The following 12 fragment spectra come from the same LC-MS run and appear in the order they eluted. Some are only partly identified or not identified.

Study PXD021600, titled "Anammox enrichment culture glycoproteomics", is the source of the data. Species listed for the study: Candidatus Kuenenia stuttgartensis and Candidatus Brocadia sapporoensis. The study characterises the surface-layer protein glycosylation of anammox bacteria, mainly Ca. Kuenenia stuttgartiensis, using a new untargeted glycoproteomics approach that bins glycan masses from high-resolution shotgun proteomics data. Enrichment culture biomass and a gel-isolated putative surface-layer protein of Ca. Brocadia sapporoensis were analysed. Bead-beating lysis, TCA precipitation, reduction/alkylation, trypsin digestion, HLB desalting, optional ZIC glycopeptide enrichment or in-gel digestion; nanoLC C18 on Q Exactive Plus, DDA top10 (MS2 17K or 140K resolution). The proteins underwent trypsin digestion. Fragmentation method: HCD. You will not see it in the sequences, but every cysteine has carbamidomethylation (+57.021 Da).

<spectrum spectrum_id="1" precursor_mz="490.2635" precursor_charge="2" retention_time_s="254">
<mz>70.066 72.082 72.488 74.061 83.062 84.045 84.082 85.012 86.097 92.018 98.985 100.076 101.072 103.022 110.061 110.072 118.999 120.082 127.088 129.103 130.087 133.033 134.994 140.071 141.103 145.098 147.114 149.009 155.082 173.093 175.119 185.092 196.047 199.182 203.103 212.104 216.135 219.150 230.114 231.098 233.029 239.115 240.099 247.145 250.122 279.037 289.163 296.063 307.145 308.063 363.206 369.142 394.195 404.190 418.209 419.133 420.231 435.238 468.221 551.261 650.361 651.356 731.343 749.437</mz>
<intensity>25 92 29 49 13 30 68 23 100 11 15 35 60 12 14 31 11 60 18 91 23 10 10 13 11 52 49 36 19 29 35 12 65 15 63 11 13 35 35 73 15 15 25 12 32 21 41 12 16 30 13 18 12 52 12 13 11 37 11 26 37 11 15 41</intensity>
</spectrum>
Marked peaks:
mz,ion
175.119,y1 +R
435.238,y3 +PY
650.361,y5 +SK
749.437,y6 +V
231.098,b2 +TE
418.209,y3-NH3
394.195,b7-H2O^2+
74.061,a1
203.103,a2
70.066,immonium P
72.082,immonium V
84.045,immonium E-H2O
84.082,immonium K-NH3
Assignment: TEVSKPYR
Certainty: weak
Runners-up: n/a

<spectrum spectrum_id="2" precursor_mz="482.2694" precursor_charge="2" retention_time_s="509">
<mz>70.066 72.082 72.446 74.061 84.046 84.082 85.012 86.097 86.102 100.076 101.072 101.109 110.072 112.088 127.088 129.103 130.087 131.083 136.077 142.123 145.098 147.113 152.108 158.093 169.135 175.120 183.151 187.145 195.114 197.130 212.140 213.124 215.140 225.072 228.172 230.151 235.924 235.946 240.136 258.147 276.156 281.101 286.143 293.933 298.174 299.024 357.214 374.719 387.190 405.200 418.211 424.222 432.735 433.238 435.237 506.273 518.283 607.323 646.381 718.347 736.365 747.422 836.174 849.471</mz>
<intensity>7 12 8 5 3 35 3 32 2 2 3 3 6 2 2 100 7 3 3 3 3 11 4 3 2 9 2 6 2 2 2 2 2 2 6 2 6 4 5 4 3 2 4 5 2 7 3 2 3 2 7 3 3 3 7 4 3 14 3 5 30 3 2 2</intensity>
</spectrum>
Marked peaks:
mz,ion
175.120,y1 +R
435.237,y3 +PY
506.273,y4 +A
607.323,y5 +T
736.365,y6 +E
432.735,y7^2+ +K
228.172,b2 +VK
357.214,b3 +E
158.093,y1-NH3
418.211,y3-NH3
424.222,y7-NH3^2+
70.066,immonium P
72.082,immonium V
74.061,immonium T
84.046,immonium E-H2O
84.082,immonium K-NH3
101.109,immonium K
112.088,immonium R-NH3
136.077,immonium Y
433.238,y7^2+ isotope
Assignment: VKETAPYR
Certainty: strong
Runners-up: n/a
Stretches of unproven order: P6-Y7
Apparently also in the isolation window: LTTKIEEK, 2+, precursor 481.28. Ions: y1 147.113, b2 215.140, y2 276.156, y3 405.200, y4 518.283, y5 646.381, y6 747.422

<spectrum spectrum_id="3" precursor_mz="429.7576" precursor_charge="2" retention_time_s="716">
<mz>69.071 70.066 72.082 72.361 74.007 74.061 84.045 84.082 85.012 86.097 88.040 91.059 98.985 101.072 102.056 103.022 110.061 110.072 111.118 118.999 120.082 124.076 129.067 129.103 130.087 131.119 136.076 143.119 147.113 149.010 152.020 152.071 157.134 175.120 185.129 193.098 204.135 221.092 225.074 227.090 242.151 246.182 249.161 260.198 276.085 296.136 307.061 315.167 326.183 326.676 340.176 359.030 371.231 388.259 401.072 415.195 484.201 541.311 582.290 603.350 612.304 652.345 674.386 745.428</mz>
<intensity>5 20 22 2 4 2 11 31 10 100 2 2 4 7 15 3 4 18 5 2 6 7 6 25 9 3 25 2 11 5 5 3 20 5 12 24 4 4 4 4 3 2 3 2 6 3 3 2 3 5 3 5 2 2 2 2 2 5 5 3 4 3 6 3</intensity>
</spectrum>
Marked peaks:
mz,ion
147.113,y1 +K
260.198,y2 +L
388.259,y3 +Q
603.350,y5 +SQ
674.386,y6 +A
745.428,y7 +A
185.129,b2 +LA
129.103,y1-H2O
130.087,y1-NH3
371.231,y3-NH3
582.290,b6-NH3
157.134,a2
415.195,internal-ASQQ
84.045,immonium Q-NH3
84.082,immonium K-NH3
86.097,immonium L/I
101.072,immonium Q
Assignment: LAASQQLK
Certainty: strong
Runners-up: n/a
Stretches of unproven order: S4-Q5

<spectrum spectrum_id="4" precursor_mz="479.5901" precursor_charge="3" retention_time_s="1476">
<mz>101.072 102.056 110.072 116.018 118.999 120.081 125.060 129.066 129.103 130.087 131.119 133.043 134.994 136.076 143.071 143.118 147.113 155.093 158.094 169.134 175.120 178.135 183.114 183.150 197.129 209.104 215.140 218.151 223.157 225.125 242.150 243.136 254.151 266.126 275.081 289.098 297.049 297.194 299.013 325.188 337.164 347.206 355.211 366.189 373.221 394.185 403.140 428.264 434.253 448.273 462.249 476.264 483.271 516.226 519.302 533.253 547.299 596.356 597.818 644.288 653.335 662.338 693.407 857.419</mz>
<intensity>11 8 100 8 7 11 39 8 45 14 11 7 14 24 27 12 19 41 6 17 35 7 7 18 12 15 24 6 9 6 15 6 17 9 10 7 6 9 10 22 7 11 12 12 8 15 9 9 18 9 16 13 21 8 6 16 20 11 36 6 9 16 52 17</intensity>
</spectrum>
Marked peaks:
mz,ion
147.113,y1 +K
218.151,y2 +A
355.211,y3 +H
483.271,y5 +GA
596.356,y6 +I
693.407,y7 +P
347.206,y7^2+
597.818,y12^2+
242.150,b2 +LQ
516.226,b5 +GGC
644.288,b6 +Q
129.103,y1-H2O
130.087,y1-NH3
653.335,y13-NH3^2+
225.125,b2-NH3
266.126,internal-GAH
275.081,internal-GGC
325.188,internal-QVP
337.164,internal-GAHA
403.140,internal-QGGC
476.264,internal-PIGAH
547.299,internal-PIGAHA
101.072,immonium Q
110.072,immonium H
133.043,immonium C(cam)
Assignment: LQGGCQVPIGAHAK selected as M+1
Certainty: strong
Runners-up: n/a
Stretches of unproven order: L1-Q2, G3-C5, G10-A11

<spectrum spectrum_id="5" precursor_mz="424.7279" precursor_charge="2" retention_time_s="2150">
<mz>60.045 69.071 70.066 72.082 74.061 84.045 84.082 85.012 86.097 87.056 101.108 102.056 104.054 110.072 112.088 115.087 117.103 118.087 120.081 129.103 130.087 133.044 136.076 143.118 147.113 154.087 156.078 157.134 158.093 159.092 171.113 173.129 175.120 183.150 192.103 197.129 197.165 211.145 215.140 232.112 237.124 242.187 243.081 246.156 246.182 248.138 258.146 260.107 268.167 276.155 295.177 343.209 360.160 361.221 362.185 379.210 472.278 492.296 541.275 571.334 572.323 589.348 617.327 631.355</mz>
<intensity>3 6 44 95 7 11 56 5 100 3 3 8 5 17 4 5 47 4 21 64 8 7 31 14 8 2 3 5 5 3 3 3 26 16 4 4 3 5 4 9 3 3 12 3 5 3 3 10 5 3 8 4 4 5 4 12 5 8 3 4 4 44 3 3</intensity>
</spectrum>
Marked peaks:
mz,ion
175.120,y1 +R
379.210,y3 +GF
492.296,y4 +I
589.348,y5 +P
295.177,y5^2+
260.107,b2 +VC
158.093,y1-NH3
362.185,y3-NH3
572.323,y5-NH3
232.112,a2
143.118,internal-IG-CO
171.113,internal-IG
183.150,internal-PI-CO
211.145,internal-PI
268.167,internal-PIG
70.066,immonium P
72.082,immonium V
86.097,immonium L/I
112.088,immonium R-NH3
120.081,immonium F
133.044,immonium C(cam)
Assignment: VCPIGFR
Certainty: weak
Runners-up: n/a

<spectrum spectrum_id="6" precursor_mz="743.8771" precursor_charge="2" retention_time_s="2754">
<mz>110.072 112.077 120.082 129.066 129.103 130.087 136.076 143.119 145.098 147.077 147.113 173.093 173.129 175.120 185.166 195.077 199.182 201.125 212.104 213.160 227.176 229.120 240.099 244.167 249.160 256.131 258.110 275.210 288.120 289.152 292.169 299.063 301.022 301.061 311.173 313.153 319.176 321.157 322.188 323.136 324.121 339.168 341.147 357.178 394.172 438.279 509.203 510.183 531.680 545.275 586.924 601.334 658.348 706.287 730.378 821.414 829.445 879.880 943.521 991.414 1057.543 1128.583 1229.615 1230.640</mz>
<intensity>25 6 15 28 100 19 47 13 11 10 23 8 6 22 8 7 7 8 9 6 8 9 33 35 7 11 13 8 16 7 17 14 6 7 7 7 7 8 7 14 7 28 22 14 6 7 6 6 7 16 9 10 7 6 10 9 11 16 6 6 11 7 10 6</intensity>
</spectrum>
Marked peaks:
mz,ion
147.113,y1 +K
275.210,y2 +K
438.279,y3 +Y
601.334,y4 +Y
730.378,y5 +E
829.445,y6 +V
1057.543,y8 +DL
1128.583,y9 +A
258.110,b2 +EQ
129.103,y1-H2O
130.087,y1-NH3
240.099,b2-H2O
341.147,b3-H2O
288.120,internal-TAD
136.076,immonium Y
Assignment: EQTADLVEYYKK
Certainty: very strong
Runners-up: n/a
Stretches of unproven order: E1-Q2, D5-L6

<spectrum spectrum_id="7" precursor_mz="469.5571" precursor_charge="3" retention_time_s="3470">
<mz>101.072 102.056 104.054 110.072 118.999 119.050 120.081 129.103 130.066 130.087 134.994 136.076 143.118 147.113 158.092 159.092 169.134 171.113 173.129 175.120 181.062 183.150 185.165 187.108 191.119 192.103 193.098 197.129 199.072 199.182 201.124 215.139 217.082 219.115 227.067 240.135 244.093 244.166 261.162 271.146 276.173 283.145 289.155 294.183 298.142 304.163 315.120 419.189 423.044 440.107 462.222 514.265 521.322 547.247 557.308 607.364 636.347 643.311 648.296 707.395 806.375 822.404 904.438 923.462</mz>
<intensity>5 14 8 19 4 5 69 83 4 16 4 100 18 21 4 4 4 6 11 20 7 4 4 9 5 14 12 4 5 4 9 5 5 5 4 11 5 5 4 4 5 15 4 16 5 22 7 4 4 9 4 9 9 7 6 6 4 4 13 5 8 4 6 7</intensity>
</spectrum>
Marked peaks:
mz,ion
147.113,y1 +K
294.183,y2 +F
514.265,y4 +GY
643.311,y5 +E
806.375,y6 +Y
129.103,y1-H2O
130.087,y1-NH3
276.173,y2-H2O
227.067,b2-H2O
102.056,a1
217.082,a2
120.081,immonium F
136.076,immonium Y
Assignment: EDVEKYEGYFK
Certainty: strong
Runners-up: n/a
Stretches of unproven order: E1-K5, G8-Y9

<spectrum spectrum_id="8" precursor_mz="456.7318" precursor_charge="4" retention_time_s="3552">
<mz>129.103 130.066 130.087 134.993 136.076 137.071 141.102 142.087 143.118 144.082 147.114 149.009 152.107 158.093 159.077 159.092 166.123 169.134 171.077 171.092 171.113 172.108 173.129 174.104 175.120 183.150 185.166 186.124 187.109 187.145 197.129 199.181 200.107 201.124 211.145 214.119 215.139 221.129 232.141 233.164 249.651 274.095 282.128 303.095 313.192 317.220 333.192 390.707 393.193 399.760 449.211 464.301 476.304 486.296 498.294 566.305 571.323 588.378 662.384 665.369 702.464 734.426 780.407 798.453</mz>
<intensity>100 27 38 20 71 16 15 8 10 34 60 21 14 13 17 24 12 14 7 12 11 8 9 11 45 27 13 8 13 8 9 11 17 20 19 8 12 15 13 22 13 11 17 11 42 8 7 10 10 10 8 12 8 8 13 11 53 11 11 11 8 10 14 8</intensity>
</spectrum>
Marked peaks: none
Assignment: no reliable match

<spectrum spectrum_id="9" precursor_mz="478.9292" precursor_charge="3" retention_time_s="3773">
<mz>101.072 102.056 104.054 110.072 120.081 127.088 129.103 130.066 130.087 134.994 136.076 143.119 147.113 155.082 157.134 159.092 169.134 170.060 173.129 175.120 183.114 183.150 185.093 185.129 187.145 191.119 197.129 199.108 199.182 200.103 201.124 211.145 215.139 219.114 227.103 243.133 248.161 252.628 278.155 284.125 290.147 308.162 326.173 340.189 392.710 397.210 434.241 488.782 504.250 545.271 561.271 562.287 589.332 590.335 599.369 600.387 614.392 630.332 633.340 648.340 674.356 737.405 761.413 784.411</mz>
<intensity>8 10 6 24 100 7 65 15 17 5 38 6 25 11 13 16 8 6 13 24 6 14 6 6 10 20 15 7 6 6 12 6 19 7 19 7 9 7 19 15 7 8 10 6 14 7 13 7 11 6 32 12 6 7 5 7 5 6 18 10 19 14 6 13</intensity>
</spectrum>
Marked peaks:
mz,ion
147.113,y1 +K
278.155,y2 +M
504.250,y4 +PE
252.628,y4^2+
561.271,y5 +G
674.356,y6 +L
648.340,b6
129.103,y1-H2O
130.087,y1-NH3
630.332,b6-H2O
284.125,internal-GPE
397.210,internal-LGPE
102.056,immonium E
104.054,immonium M
120.081,immonium F
Assignment: FKGVDTLLGPEMK
Certainty: moderate
Runners-up: FKGVDTILGPEMK (very weak)

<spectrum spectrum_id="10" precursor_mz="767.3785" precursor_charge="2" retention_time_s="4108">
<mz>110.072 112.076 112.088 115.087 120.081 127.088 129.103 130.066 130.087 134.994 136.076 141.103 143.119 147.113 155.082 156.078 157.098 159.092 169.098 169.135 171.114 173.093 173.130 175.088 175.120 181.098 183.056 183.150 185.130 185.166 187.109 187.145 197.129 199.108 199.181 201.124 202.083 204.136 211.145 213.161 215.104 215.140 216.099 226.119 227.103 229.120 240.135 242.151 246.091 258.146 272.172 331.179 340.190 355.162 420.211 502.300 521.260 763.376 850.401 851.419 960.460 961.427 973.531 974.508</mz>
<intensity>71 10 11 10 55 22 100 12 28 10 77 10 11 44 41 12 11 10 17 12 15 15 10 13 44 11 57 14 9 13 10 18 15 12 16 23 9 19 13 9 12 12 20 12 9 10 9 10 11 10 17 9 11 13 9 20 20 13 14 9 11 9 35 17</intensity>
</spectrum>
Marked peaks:
mz,ion
147.113,y1 +K
204.136,y2 +G
420.211,y4 +TD
521.260,y5 +T
973.531,y9
215.104,b2 +VD
129.103,y1-H2O
130.087,y1-NH3
187.109,a2
Assignment: VDMNTPLEITTDGK
Certainty: strong
Runners-up: n/a
Stretches of unproven order: V1-D2, M3-T5, P6-I9, T11-D12

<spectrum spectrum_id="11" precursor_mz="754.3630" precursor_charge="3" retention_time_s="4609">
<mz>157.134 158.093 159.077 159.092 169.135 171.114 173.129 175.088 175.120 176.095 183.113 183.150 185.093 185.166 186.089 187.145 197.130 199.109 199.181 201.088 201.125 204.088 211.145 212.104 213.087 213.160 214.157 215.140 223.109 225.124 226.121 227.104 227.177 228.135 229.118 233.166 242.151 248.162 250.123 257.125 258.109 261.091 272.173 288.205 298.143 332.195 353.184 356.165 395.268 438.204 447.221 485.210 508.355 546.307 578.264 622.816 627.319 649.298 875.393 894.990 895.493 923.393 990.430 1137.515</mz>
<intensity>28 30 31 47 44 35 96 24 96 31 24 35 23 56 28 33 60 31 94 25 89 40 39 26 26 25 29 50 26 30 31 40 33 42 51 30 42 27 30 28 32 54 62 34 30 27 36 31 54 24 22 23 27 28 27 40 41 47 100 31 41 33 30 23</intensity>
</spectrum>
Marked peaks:
mz,ion
332.195,y3 +NAK
447.221,y4 +D
578.264,y5 +M
649.298,y6 +A
875.393,y8 +PE
438.204,y8^2+
990.430,y9 +D
1137.515,y10 +F
242.151,b2 +QL
627.319,b6
201.125,y2-NH3
225.124,b2-NH3
353.184,b3-NH3
214.157,a2
257.125,internal-GAQ
258.109,internal-EAG
298.143,internal-PEA
Assignment: QLQEAGAQINAFDPEAMDNAK
Certainty: strong
Runners-up: n/a
Stretches of unproven order: Q1-L2, Q3-G6, A7-A11, P14-E15, N19-K21

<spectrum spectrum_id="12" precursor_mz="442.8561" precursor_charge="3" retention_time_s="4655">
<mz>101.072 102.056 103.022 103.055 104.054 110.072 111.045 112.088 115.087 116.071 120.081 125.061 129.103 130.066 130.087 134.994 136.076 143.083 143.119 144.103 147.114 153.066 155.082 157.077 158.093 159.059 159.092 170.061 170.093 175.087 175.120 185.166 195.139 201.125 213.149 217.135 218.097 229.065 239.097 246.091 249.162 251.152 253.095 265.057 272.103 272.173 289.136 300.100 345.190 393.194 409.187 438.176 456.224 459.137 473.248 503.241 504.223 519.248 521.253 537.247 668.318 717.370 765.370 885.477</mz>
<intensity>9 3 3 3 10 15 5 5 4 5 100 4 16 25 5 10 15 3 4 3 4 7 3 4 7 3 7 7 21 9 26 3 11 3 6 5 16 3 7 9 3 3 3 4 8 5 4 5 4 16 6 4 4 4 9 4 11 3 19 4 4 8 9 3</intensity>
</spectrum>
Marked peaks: none
Assignment: no reliable match